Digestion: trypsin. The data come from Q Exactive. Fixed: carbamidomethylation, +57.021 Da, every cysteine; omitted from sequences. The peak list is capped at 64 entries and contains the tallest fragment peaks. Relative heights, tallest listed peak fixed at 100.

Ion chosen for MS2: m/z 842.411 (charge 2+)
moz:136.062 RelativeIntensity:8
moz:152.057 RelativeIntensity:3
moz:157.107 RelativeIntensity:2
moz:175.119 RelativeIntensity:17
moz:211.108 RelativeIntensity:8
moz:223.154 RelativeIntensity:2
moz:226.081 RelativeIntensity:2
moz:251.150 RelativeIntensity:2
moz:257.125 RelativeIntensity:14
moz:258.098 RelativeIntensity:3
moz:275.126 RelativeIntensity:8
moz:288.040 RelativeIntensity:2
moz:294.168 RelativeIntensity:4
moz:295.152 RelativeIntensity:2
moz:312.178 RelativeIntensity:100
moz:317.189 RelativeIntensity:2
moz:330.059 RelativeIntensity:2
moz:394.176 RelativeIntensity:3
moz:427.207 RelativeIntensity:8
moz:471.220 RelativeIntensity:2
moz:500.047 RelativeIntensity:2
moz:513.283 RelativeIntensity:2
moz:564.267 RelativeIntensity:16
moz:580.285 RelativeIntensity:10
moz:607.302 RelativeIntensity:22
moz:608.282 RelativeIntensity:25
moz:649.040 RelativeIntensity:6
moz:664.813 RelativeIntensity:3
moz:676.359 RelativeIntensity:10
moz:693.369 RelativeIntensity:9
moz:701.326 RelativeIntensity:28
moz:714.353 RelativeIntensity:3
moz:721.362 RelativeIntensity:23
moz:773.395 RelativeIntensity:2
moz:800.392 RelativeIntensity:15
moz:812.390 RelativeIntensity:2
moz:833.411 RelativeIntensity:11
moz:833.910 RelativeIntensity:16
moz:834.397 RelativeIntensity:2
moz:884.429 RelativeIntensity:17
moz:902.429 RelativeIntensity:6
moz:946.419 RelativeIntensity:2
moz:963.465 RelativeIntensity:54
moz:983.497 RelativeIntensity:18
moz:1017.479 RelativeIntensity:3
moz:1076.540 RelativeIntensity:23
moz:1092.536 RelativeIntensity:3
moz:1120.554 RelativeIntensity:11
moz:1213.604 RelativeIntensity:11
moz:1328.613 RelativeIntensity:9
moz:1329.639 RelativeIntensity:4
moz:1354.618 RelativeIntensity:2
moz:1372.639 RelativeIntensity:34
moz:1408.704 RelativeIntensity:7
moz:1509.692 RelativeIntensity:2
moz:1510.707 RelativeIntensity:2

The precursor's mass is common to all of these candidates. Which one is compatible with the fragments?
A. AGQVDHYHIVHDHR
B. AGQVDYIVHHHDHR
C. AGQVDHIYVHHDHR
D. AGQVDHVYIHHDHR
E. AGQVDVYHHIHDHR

C - AGQVDHIYVHHDHR. Ion types: b and y; matched: 16 for A, 16 for B, 22 for C, 18 for D and 14 for E.

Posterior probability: 99%
Peaks accounted for:
* 157.107 = y1-H2O
* 175.119 = y1
* 223.154 = internal HI-CO
* 251.150 = internal HI
* 257.125 = b3
* 275.126 = internal HH
* 294.168 = y2-H2O
* 295.152 = y2-NH3
* 312.178 = y2
* 427.207 = y3
* 471.220 = b5
* 513.283 = internal HIYV
* 564.267 = y4
* 580.285 = a6
* 607.302 = y9++
* 608.282 = b6
* 664.813 = y10++
* 693.369 = a7
* 701.326 = y5
* 714.353 = y11++
* 721.362 = b7
* 800.392 = y6
* 833.411 = p-H2O++
* 833.910 = p-H2O++ iso1
* 884.429 = b8
* 946.419 = y7-NH3
* 963.465 = y7
* 983.497 = b9
* 1076.540 = y8
* 1120.554 = b10
* 1213.604 = y9
* 1328.613 = y10
* 1354.618 = b12-H2O
* 1372.639 = b12
* 1509.692 = b13
* 1510.707 = b13 iso1